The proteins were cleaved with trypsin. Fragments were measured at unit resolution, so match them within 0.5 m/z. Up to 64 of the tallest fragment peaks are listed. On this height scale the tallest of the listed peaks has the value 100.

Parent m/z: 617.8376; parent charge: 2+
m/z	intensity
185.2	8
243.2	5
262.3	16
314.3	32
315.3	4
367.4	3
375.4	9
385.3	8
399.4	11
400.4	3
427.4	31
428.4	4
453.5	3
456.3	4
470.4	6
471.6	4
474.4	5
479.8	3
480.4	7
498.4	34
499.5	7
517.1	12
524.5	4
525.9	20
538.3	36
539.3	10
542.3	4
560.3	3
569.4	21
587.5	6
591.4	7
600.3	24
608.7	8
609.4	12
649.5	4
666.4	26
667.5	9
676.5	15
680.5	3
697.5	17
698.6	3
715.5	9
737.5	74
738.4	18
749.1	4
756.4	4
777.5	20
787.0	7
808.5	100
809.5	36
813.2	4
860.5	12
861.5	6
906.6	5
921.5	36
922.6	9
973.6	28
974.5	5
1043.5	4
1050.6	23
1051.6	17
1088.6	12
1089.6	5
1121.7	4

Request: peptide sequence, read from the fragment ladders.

Precursor m/z 617.8376, charge 2+, neutral mass 1233.661 Da.

y ladder as read from the C-terminus, with water plus a proton (19.018) as the base:
y2 262.3: +243.3 = a gap (could be D + K/Q, or E + N, or G + W, or R + S, in either order)
y3 375.4: +113.1 = L/I
y4 538.3: +162.9 = Y
y5 666.4: +128.1 = K/Q
y6 737.5: +71.1 = A
y7 808.5: +71.0 = A
y8 921.5: +113.0 = L/I
y9 1050.6: +129.1 = E
y10 1121.7: +71.1 = A
From the final y ion to the full peptide (MH+): 113.0 = L/I

For the b series, read from the N-terminus and start from a proton (1.007):
b2 185.2: +184.2 = a gap (could be A + L/I, or P + S, in either order)
b3 314.3: +129.1 = E
b4 427.4: +113.1 = L/I
b5 498.4: +71.0 = A
b6 569.4: +71.0 = A
b7 697.5: +128.1 = K/Q
b8 860.5: +163.0 = Y
b9 973.6: +113.1 = L/I
b10 1088.6: +115.0 = D
Final b -> MH+ less water: 128.1 = K/Q

LAEIAAQYLDK matches; calculated mass 1233.661 Da. These steps cannot tell L from I or K from Q.

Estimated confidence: 99%
Annotated peaks: 262.3 = y2+, 375.4 = y3+, 538.3 = y4+, 666.4 = y5+, 737.5 = y6+, 808.5 = y7+, 921.5 = y8+, 1050.6 = y9+, 525.9 = y9++, 1121.7 = y10+, 185.2 = b2+, 314.3 = b3+, 427.4 = b4+, 498.4 = b5+, 569.4 = b6+, 697.5 = b7+, 860.5 = b8+, 973.6 = b9+, 1088.6 = b10+, 649.5 = y5-NH3+, 517.1 = y9-H2O++, 480.4 = b5-H2O+, 680.5 = b7-NH3+, 399.4 = a4+, 470.4 = a5+, 608.7 = precursor-H2O++, 428.4 = b4+ isotope, 499.5 = b5+ isotope, 539.3 = y4+ isotope, 667.5 = y5+ isotope, 698.6 = b7+ isotope, 738.4 = y6+ isotope, 809.5 = y7+ isotope, 861.5 = b8+ isotope, 922.6 = y8+ isotope, 974.5 = b9+ isotope, 1051.6 = y9+ isotope, 1089.6 = b10+ isotope